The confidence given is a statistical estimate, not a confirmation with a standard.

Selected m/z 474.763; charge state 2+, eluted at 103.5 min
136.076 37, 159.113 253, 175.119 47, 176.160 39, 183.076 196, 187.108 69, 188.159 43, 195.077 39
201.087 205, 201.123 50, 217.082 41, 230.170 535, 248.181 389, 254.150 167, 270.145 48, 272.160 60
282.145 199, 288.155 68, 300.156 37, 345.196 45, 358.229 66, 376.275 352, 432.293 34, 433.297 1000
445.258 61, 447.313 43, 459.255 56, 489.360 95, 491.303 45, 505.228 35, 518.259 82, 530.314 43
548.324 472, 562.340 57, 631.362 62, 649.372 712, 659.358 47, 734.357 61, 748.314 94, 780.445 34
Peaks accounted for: 159.113: int SV-CO; 183.076: b2-H2O; 187.108: int SV; 201.087: b2; 201.123: int VT; 217.082: int TD; 230.170: tag ion; 270.145: int SVT-H2O; 272.160: a3; 282.145: b3-H2O; 288.155: int SVT; 300.156: b3; 376.275: y1; 433.297: y2; 530.314: y3-H2O; 548.324: y3; 631.362: y4-H2O; 649.372: y4
Likeliest peptide: (+42.01)-ASVTDGK(+229.16)
Chance of being right: 0.99
Competing matches: none
PTMs: acetylation on the N-terminus and a TMT 6/10/11-plex tag on K7
Theoretical neutral mass: 947.5127 Da
Explained intensity: 73%
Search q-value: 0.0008
From protein: Ras-related protein Rab-3B (RAB3B, P20337)
Measured neutral mass: 947.511 Da

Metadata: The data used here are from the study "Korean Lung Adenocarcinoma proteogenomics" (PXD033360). The specimen is from Homo sapiens. Digestion was done with trypsin. Measured on Q Exactive (HCD).